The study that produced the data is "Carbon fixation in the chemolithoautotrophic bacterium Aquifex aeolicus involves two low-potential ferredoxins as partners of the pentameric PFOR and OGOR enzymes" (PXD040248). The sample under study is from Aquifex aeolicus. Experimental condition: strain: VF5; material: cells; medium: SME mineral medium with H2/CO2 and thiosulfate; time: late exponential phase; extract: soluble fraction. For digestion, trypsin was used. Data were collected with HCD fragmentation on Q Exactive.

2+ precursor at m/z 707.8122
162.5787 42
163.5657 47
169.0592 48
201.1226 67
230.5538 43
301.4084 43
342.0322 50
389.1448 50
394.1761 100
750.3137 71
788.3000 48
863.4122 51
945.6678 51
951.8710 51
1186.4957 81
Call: VEC(+57.02)YLC(+57.02)PVSC(+57.02)K
How sure: 0.99
Modified residues: carbamidomethylation on C3, carbamidomethylation on C6 and carbamidomethylation on C10; Calculated monoisotopic mass: 1413.6091 Da; Precursor mass error: +0.5 ppm; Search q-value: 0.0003; Species: Aquifex aeolicus; Measured neutral mass: 1413.610 Da; Residues the ladder does not order: V1-E2, C6-V8, S9-K11
Assigned peaks: 201.1226 a2, 389.1448 b3, 394.1761 y3, 750.3137 y6, 863.4122 y7, 1186.4957 y9